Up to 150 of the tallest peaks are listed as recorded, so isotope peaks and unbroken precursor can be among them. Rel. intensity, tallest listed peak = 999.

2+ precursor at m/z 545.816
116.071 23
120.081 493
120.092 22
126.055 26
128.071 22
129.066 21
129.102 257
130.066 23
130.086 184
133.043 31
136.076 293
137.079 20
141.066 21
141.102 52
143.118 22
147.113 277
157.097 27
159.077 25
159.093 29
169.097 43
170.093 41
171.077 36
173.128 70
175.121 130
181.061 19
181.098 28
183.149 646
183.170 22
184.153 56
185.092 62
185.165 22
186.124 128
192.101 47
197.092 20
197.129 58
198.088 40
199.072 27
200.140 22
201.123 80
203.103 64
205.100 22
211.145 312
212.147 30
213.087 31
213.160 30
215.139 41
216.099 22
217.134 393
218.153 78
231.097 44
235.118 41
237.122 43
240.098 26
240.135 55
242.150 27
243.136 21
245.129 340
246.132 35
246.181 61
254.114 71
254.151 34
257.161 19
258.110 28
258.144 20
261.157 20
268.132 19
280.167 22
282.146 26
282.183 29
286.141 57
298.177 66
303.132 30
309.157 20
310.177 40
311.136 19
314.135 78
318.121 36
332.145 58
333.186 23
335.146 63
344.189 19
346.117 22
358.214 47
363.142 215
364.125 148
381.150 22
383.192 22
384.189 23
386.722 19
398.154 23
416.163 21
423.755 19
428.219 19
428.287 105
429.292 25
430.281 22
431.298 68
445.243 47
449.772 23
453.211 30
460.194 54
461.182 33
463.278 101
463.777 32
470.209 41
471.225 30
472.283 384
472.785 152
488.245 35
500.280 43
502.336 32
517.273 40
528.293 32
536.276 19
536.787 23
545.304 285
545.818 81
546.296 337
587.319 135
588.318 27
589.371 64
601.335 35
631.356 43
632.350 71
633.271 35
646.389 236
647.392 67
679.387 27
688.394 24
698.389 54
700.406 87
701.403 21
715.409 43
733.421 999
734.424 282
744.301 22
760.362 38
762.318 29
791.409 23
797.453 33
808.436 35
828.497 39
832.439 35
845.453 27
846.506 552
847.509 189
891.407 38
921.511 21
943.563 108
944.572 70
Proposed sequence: FPLSGSAK(cam)VK
Estimated probability: 0.90
Modifications: carbamidomethylation on K8; Calculated monoisotopic mass: 1089.6182 Da; Explained intensity: 59%; Observed mass: 1089.617 Da; Residues whose order the peaks leave open: none
Annotated peaks:
120.081 F immonium
129.102 y(1)-H2O
130.086 y(1)-NH3
141.066 int. SA-H2O
147.113 y(1)
159.077 int. SA
173.128 int. LS-CO
183.149 int. PL-CO
184.153 int. PL-CO M+1
198.088 int. GSA-H2O
201.123 int. LS
211.145 int. PL
212.147 int. PL M+1
216.099 int. GSA
217.134 a(2)
240.135 int. LSG-H2O
245.129 b(2)
246.132 b(2) M+1
246.181 y(2)
257.161 int. AK(cam)
258.144 int. LSG
280.167 int. PLS-H2O
298.177 int. PLS
303.132 int. SGSA
358.214 b(3)
423.755 y(8)++
431.298 y(3)
445.243 b(4)
463.278 y(9)-H2O++
463.777 y(9)-H2O++ M+1
472.283 y(9)++
472.785 y(9)++ M+1
502.336 y(4)
545.818 precursor++
589.371 y(5)
646.389 y(6)
647.392 y(6) M+1
715.409 y(7)-H2O
733.421 y(7)
734.424 y(7) M+1
828.497 y(8)-H2O
845.453 b(8)
846.506 y(8)
847.509 y(8) M+1
943.563 y(9)
944.572 y(9) M+1

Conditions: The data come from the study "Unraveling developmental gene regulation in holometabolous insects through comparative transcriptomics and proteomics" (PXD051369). Biological source: Bombyx mori. The sample: material: whole animal; time: egg, freshly laid (white); stage: egg. Protease for the digest: trypsin. Instrument used: Orbitrap Exploris 480. Fragmentation used: HCD.